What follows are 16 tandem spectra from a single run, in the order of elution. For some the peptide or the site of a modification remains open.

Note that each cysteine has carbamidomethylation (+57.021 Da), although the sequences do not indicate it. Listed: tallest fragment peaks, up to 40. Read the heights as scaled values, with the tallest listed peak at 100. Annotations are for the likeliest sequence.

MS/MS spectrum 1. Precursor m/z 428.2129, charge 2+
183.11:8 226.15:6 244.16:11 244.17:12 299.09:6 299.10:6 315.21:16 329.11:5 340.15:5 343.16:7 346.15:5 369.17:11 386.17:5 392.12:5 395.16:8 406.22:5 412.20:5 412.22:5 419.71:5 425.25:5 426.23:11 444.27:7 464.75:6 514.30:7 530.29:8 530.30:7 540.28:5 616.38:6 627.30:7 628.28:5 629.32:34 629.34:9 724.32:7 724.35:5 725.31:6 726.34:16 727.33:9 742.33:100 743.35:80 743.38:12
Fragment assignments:
y7: 742.33
y3: 315.21
y2: 244.17
y4-NH3: 426.23
b4-H2O: 395.16
y6-H2O: 627.30
y5: 530.30
y7-H2O: 724.32
y7-NH3: 725.31
y4-H2O: 425.25
y6-NH3: 628.28
Top hit: LN(-nh3)DSQAPK 0.65; LNDSQ(-nh3)APK 0.05
Same sequence; the site is what is uncertain.

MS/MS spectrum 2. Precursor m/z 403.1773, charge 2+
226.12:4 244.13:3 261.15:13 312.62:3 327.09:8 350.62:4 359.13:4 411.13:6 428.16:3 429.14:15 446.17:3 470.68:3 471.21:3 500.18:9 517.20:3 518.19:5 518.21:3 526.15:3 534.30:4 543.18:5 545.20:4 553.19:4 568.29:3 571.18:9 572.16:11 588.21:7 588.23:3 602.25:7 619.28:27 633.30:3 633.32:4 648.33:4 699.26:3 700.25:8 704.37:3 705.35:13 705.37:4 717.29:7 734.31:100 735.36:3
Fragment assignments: nothing assigned
Top hit: not identified

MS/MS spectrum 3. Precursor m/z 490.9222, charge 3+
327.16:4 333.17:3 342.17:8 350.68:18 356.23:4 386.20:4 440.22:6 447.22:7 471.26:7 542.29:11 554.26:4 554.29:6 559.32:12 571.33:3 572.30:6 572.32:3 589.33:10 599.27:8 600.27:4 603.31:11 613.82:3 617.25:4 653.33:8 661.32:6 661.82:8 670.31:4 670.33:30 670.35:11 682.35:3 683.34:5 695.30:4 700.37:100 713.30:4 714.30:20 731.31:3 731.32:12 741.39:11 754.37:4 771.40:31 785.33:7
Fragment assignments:
b6: 700.37
b7: 771.40
b6²⁺: 350.68
y5: 603.31
b6-NH3²⁺: 342.17
y4: 447.22
int PK(fo)AD: 440.22
b5-H2O: 554.29
b5: 572.30
b6-NH3: 683.34
b7²⁺: 386.20
b3: 356.23
b7-NH3: 754.37
int PK(fo)ADN: 554.26
b6-H2O: 682.35
Top hit: KLNESQAPK(fo)ADNK 0.85
Backbone bonds with an ion: 6 of 12; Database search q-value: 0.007; Protein match: Immunoglobulin G-binding protein A (spa, P38507)

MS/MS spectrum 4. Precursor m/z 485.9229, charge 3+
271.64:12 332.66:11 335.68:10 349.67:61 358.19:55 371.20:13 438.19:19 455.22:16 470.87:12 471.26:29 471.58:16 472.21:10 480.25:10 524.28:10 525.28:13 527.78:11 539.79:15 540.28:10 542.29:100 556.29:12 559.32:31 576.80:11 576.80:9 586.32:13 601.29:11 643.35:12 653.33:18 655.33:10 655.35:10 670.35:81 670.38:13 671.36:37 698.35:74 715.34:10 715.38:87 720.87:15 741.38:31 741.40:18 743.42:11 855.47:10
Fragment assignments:
b5: 542.29
y6: 715.38
b6: 670.35
y6-NH3: 698.35
y6-NH3²⁺: 349.67
y6²⁺: 358.19
b7: 741.38
b4: 471.26
b6-NH3: 653.33
b7²⁺: 371.20
y5-NH3: 601.29
y4-H2O: 472.21
p-NH3³⁺: 480.25
b6²⁺: 335.68
b5-H2O: 524.28
y12-H2O²⁺: 655.33
b11²⁺: 576.80
Top hit: KLNDAQAPKADNK(carb) 0.35

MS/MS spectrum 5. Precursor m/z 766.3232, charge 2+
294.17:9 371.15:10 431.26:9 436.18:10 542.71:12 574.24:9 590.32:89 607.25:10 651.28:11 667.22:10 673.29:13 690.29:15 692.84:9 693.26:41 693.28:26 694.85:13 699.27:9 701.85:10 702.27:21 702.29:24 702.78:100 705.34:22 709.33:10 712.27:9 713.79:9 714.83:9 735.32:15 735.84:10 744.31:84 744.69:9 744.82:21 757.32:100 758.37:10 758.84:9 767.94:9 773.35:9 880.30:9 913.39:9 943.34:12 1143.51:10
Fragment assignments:
p-H2O²⁺: 757.32
y6: 590.32
b7: 690.29
y13²⁺: 673.29
y11: 1143.51
y9: 913.39
Top hit: GETTTEAVDAATAEK + a calcium ion in place of two protons (+37.947 Da) (site open) 0.40

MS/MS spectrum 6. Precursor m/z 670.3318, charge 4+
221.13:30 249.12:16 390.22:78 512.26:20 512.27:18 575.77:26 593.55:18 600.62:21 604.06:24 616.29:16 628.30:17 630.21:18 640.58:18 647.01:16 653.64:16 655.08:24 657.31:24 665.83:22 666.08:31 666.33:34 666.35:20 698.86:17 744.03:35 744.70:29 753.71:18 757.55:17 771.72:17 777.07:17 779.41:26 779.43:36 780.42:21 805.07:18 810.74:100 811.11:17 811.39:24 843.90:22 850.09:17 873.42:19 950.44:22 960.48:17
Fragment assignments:
y22³⁺: 810.74
y7²⁺: 390.22
y7: 779.43
y20³⁺: 744.03
p-NH3⁴⁺ M+1: 666.33
p-NH3⁴⁺: 666.08
a2: 221.13
p-H2O⁴⁺: 665.83
b17²⁺: 950.44
y4: 512.27
y21³⁺: 777.07
b2: 249.12
Top hit: TFTVTEKPEVIDASELTPAVTTYK, carrying a calcium ion in place of two protons (+37.947 Da) at an undetermined site 0.40

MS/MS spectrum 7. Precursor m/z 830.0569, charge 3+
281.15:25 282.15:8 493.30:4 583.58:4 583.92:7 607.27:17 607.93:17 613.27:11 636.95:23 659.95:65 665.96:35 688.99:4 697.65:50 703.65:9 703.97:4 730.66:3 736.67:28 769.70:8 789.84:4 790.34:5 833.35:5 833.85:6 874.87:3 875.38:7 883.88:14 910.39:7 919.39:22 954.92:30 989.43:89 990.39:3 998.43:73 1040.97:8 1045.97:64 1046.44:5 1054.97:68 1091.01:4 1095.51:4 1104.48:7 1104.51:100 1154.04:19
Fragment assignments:
b21²⁺: 1104.51
b19-H2O²⁺: 989.43
b19²⁺: 998.43
b20²⁺: 1054.97
b20-H2O²⁺: 1045.97
b18²⁺: 954.92
y2: 281.15
b17²⁺: 919.39
b22²⁺: 1154.04
b16²⁺: 883.88
b17-H2O²⁺: 910.39
b15²⁺ M+1: 833.85
b14²⁺ M+1: 790.34
b15²⁺: 833.35
y4: 493.30
b21-H2O²⁺: 1095.51
b14²⁺: 789.84
b16-H2O²⁺: 874.87
Top hit: MYFLTAHHCGMGTASTAASIVVY 0.90
Backbone bonds with an ion: 9 of 22; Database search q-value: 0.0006; Protein match: Protease 1 (P15636)

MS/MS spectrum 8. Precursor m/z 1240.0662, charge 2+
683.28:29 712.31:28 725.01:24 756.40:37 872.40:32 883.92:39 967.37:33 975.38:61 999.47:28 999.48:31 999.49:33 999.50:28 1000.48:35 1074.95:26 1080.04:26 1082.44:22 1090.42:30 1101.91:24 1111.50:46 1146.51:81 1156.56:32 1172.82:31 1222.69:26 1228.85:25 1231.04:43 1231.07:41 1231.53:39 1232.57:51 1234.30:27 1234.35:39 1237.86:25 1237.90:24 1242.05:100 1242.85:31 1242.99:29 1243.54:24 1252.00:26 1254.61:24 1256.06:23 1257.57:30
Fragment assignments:
y9: 1146.51
b8-H2O: 975.38
y18²⁺: 1111.50
p-H2O²⁺: 1231.04
p-NH3²⁺: 1231.53
y8: 999.49
b6-H2O: 683.28
y10-NH3: 1243.54
Top hit: EQQN(-nh3)AFYEILNM(ox)PNLNEEQR 0.20; EQQ(-nh3)NAFYEILNM(ox)PNLNEEQR 0.10; EQ(-nh3)QNAFYEILNM(ox)PNLNEEQR 0.10
Same sequence; the site is what is uncertain.

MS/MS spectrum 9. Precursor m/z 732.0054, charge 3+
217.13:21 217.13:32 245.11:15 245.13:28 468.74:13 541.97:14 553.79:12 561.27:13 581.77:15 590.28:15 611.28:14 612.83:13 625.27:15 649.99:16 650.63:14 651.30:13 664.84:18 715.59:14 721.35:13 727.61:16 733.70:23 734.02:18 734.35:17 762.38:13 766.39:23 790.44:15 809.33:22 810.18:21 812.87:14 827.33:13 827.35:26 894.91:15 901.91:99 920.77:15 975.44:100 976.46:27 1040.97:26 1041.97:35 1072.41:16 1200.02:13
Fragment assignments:
y16²⁺: 975.44
y15²⁺: 901.91
a2: 217.13
y17²⁺: 1040.97
y6: 827.35
y6-H2O: 809.33
y5: 625.27
y16³⁺: 650.63
y5-CH4SO: 561.27
Top hit: LMFPVEHGVIEDW(ox)MAM(ox)EK 0.20; LMFPVEHGVIEDW(ox)M(ox)AMEK 0.15
Same sequence; the site is what is uncertain.

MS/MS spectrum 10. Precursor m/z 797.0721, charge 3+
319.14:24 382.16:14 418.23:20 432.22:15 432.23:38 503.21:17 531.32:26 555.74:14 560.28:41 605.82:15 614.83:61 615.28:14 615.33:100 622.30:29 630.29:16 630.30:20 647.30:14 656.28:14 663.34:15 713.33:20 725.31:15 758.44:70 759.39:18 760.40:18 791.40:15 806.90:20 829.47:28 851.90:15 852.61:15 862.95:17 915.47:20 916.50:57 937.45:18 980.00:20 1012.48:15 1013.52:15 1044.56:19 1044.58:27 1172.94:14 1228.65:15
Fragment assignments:
y7: 758.44
y12²⁺: 614.83
y9: 916.50
b5: 560.28
b4: 432.23
y8: 829.47
y5: 531.32
b3: 319.14
y4: 418.23
y15-NH3²⁺: 806.90
y17²⁺: 915.47
y10: 1044.56
b7: 760.40
y16-H2O²⁺: 862.95
b6-NH3: 630.29
y12: 1228.65
y13-H2O²⁺: 663.34
y12-H2O²⁺: 605.82
p-NH3³⁺: 791.40
b6: 647.30
Top hit: NGFIQSLK(carb)DDPSQSANLLAEAK 0.90
Backbone bonds with an ion: 12 of 21; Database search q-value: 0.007; Protein match: Immunoglobulin G-binding protein A (spa, P38507)

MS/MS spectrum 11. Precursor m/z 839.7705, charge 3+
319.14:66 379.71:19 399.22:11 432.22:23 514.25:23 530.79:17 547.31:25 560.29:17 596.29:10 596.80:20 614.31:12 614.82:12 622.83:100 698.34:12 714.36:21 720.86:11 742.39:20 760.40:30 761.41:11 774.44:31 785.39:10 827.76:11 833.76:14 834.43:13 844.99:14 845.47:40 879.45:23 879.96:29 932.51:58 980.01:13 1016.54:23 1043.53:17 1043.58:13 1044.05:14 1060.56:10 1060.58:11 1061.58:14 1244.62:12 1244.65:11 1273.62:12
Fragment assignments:
b3: 319.14
b7: 760.40
y16²⁺ M+1: 879.96
b4: 432.22
y16²⁺: 879.45
b7-H2O: 742.39
y19²⁺: 1043.53
b5: 560.29
p-H2O³⁺: 833.76
y15-NH3²⁺: 785.39
Top hit: NGFIQSLK(carb)DDPSQSANLLAEAKK 0.15; NGFIQSLKDDPSQSANLLAEAKK(carb) 0.10
Same sequence; the site is what is uncertain.

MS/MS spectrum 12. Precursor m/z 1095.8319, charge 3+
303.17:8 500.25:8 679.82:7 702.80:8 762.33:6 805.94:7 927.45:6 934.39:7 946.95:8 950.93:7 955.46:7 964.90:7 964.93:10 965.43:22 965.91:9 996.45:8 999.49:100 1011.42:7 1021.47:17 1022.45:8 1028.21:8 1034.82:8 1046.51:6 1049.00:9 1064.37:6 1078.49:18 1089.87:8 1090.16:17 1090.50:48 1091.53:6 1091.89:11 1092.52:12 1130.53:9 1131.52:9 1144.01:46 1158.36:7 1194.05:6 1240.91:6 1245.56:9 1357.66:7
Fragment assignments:
y8: 999.49
p-NH3³⁺ M+1: 1090.50
b19²⁺: 1144.01
b16²⁺ M+1: 965.43
b18²⁺: 1078.49
b17²⁺: 1021.47
p-NH3³⁺: 1090.16
b16²⁺: 964.93
y9: 1130.53
y2: 303.17
y8²⁺: 500.25
y15-NH3²⁺: 946.95
y11: 1357.66
b8: 934.39
y15²⁺: 955.46
b13²⁺: 762.33
Top hit: ADNN(deam)FNKEQQN(deam)AFYEILNMPNLNEEQR 0.10; ADN(deam)NFNKEQQN(deam)AFYEILNMPNLNEEQR 0.10; ADNNFN(deam)KEQQN(deam)AFYEILNMPNLNEEQR 0.10; ADNN(deam)FNKEQQ(deam)NAFYEILNMPNLNEEQR 0.10
Same sequence; the site is what is uncertain.

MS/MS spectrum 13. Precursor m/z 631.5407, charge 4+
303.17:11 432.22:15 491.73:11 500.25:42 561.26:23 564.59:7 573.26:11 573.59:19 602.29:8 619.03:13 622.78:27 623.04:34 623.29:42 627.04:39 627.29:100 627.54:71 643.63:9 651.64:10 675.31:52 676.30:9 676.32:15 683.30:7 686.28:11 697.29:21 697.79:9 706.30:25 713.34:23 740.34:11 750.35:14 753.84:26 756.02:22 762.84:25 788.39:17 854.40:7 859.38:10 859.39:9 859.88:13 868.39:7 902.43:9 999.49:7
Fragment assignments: nothing assigned
Top hit: no reliable match

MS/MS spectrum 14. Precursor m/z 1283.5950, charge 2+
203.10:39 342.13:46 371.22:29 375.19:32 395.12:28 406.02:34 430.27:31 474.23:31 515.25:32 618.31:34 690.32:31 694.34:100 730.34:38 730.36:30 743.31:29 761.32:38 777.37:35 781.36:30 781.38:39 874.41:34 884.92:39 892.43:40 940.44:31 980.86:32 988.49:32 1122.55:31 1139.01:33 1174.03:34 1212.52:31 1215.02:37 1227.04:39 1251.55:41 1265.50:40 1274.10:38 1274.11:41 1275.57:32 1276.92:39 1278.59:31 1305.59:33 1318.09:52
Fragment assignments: nothing assigned
Top hit: no peptide assigned

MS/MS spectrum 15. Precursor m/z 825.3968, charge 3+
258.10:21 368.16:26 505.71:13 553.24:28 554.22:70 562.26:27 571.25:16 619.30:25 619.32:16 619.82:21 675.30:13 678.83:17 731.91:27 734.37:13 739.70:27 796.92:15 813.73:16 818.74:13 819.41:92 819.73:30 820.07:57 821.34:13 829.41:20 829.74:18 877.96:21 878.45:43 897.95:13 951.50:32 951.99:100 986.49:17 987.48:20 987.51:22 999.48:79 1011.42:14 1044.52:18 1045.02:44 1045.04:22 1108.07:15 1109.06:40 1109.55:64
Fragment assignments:
y15²⁺: 951.99
p-H2O³⁺: 819.41
p-NH3³⁺ M+1: 820.07
y17²⁺: 1045.02
y14²⁺: 878.45
y18²⁺: 1109.06
p-NH3³⁺: 819.73
y18³⁺: 739.70
b3-H2O: 368.16
y16²⁺: 987.51
y8: 987.48
y13²⁺: 796.92
Top hit: EQQN(deam)AFYEILHLPN(deam)LTEEQR 0.35; EQQN(deam)AFYEILHLPNLTEEQ(deam)R 0.30; EQQNAFYEILHLPN(deam)LTEEQR at M+1 0.20
Protein match: Immunoglobulin G-binding protein A (spa, P38507)

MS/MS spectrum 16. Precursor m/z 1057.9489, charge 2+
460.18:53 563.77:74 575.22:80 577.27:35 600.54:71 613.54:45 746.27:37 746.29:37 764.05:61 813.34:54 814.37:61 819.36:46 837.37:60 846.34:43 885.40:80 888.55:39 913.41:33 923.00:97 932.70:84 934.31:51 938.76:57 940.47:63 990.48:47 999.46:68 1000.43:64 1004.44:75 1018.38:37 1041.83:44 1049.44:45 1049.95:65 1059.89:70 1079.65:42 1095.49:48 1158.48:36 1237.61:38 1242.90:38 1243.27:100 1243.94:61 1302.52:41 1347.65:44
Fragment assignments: nothing assigned
Top hit: unknown

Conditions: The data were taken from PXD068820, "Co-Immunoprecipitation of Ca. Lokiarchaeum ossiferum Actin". Sample species: Candidatus Lokiarchaeum ossiferum. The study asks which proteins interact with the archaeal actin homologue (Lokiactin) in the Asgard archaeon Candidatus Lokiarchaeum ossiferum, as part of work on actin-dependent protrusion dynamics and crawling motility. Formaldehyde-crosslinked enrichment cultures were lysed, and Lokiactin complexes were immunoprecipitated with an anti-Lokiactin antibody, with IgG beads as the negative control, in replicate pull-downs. The sample: material: formaldehyde-crosslinked cell lysate; treatment: anti-Lokiactin antibody pull-down; extract: immunoprecipitation, on-bead digest. enzyme=trypsin. The instrument used was timsTOF HT.